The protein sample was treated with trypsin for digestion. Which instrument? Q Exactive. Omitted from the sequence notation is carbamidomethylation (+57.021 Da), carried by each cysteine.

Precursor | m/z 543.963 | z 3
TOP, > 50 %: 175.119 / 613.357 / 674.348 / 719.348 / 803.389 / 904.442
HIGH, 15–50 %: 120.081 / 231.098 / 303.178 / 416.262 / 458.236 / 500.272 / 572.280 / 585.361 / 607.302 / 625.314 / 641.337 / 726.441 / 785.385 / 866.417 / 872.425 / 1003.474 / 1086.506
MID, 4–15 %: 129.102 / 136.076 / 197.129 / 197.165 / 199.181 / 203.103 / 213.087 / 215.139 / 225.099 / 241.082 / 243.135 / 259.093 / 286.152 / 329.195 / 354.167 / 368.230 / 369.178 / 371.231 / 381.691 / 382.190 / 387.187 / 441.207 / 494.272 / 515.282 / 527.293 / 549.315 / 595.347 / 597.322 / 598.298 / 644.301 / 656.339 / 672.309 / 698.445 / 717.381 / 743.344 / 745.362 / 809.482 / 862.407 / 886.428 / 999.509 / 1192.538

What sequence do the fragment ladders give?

A precursor at m/z 543.963 with charge 3+ means a neutral mass of 1628.867 Da.

Stepping through the y ions from the C-terminus, beginning from water plus a proton (19.018):
y1 175.119: +156.101 = R
y2 303.178: +128.059 = Q
y3 416.262: +113.084 = L/I
y5 674.348: +258.086 = tentatively E + E
y6 803.389: +129.041 = E
y7 904.442: +101.053 = T
Mass difference, last y ion to MH+: 725.43 = a gap of unknown composition

Stepping through the b ions from the N-terminus, beginning from a proton (1.007):
b(n) 387.187: +386.180 = a gap of unknown composition
b(n) 500.272: +113.085 = L/I
b(n) 613.357: +113.085 = L/I
b(n) 726.441: +113.084 = L/I

What the steps support is <gap 386.180>LLLTE<gap 258.086>LQR; they leave the rest open. Any L could be I.

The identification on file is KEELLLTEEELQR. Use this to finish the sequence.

386.180 = KEE (calculated 386.180)
258.086 = EE (calculated 258.085)
Calculated mass 1628.862 Da; observed 1628.867 Da.

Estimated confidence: very strong, 99%
Interpreted peaks:
175.119,y1
197.129,int. LT-H2O
203.103,int. TE-CO
213.087,int. TE-H2O
215.139,int. LT
231.098,int. TE
241.082,int. EE-H2O
243.135,int. EL
259.093,int. EE
286.152,y2-NH3
303.178,y2
369.178,b3-H2O
387.187,b3
416.262,y3
500.272,b4
527.293,y4-H2O
585.361,a5
595.347,b5-H2O
613.357,b5
656.339,y5-H2O
674.348,y5
698.445,a6
726.441,b6
785.385,y6-H2O
803.389,y6
809.482,b7-H2O
886.428,y7-H2O
904.442,y7
999.509,y8-H2O
Looks chimeric with: HSVIGMHFFNPADR (3+), giving b2 225.099, y4 458.236, b5 494.272, y5 572.280, b6 625.314, y6 719.348, y7 866.417, y8 1003.474